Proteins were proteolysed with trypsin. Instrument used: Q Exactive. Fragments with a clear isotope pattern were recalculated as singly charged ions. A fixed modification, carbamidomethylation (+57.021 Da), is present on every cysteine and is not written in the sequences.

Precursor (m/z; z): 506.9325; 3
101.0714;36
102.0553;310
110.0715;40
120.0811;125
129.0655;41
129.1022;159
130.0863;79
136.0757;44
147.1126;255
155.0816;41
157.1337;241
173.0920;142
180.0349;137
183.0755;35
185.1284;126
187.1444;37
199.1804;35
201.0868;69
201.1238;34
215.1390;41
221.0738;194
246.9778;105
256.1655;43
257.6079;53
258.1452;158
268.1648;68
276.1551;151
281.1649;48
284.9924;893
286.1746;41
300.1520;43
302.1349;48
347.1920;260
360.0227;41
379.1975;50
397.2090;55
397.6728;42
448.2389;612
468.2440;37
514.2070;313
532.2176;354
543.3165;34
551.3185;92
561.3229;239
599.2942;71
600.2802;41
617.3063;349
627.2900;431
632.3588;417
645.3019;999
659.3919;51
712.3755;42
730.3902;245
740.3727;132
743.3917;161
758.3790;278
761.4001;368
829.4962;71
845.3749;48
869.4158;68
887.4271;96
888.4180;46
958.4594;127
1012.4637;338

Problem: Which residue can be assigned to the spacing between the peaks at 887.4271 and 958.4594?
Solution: The peaks are 71.0323 apart, matching alanine (A) with residue mass 71.0371.

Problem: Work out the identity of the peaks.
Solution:
y1 +K	147.1126
y2 +E	276.1551
y3 +A	347.1920
y4 +T	448.2389
y5 +L	561.3229
y5++	281.1649
y6 +A	632.3588
y7 +E	761.4001
b4	532.2176
b5 +L	645.3019
b6 +I	758.3790
b7 +E	887.4271
b8 +A	958.4594
y1-H2O	129.1022
y1-NH3	130.0863
y2-H2O	258.1452
y5-H2O	543.3165
y7-H2O	743.3917
b4-H2O	514.2070
b4-H2O++	257.6079
b5-H2O	627.2900
b6-H2O	740.3727
b7-H2O	869.4158
a1	102.0553
a5	617.3063
a6	730.3902
internal-TA-H2O	155.0816
internal-AL-CO	157.1337
internal-TA	173.0920
internal-EA-H2O	183.0755
internal-AL	185.1284
internal-LT-CO	187.1444
internal-EA	201.0868
internal-LT	215.1390
internal-ALT-H2O	268.1648
internal-ALT	286.1746
internal-TAE	302.1349

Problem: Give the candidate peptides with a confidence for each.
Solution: EMRDLIEALTAEK
Conf.: 0.99

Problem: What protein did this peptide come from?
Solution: Vimentin isoform X1 (LOC572200, A0AC58I9Y7), residues 115 to 127.